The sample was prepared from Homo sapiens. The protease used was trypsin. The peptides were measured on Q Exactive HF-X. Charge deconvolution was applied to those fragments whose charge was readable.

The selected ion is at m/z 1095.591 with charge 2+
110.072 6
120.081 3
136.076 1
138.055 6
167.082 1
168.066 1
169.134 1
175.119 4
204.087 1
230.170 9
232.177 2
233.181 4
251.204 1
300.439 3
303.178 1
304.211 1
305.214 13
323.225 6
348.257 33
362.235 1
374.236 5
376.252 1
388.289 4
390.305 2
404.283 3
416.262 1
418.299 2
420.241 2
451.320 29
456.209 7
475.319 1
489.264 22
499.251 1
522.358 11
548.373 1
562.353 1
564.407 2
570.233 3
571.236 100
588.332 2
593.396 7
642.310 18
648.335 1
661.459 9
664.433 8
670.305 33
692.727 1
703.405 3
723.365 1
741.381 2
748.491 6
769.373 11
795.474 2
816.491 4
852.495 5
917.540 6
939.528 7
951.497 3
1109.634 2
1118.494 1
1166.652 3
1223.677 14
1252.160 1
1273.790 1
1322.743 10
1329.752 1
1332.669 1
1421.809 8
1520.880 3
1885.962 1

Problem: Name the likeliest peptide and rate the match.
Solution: [TMTpro]-C[Trioxidation]DVVVVGGGISGMAAAK[TMTpro]
Certainty: very likely

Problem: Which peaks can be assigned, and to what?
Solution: b2 571.236; b3 670.305; y1 451.320; a3 642.310; y11 1223.677; cleaved tag 305.214; y2 522.358; b4 769.373; y12 1322.743; y13 1421.809; y4 664.433; y3 593.396; y7 939.528; b1 456.209; y6 852.495; y10 1166.652; y14 1520.880; a4 741.381; y5 795.474; y9 1109.634

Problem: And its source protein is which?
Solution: Amine oxidase [flavin-containing] B (MAOB, P27338), residues 5 to 21.